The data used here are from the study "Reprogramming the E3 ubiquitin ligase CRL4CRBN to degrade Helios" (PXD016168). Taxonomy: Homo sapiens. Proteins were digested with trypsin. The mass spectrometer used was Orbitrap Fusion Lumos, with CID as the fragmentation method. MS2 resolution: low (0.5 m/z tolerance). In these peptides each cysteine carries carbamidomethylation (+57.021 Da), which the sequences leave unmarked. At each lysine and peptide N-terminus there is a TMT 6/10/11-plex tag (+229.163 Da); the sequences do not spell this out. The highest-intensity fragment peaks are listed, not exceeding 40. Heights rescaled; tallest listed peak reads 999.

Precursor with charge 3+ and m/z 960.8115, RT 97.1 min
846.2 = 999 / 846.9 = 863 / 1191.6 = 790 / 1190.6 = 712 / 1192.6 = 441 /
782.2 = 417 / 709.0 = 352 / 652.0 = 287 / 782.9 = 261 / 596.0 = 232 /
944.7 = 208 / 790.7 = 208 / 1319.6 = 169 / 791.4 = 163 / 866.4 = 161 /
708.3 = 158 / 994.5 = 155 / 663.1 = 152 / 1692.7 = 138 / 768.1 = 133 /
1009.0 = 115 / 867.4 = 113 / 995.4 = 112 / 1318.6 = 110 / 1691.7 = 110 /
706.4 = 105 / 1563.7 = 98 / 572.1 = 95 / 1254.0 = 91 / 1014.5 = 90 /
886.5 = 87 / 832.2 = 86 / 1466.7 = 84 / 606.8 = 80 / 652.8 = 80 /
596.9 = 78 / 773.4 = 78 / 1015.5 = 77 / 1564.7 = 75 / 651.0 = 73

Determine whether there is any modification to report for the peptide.
Negative.

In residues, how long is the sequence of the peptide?
The peptide is 19 residues long.

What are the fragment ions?
706.4 = y4, 866.4 = y5, 994.5 = y6, 1190.6 = y8, 596.0 = y8 2+, 1318.6 = y9, 773.4 = b4, 886.5 = b5, 1014.5 = b6, 572.1 = b7 2+, 652.0 = b8 2+, 708.3 = b9 2+, 782.2 = b10 2+, 846.2 = b11 2+, 651.0 = y9-H2O 2+, 867.4 = y5 M+1, 995.4 = y6 M+1

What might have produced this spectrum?
YQDHLQQCLFQPVQCSNEK
P(correct): 99%
Other contenders: none found

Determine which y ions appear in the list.
y4, y5, y6, y8 and y9.

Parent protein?
TNF receptor-associated factor 5 (TRAF5, O00463), residues 125 to 143.

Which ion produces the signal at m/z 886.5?
The peak at m/z 886.5 belongs to b5, i.e. the first 5 residues (YQDHL), charge 1+.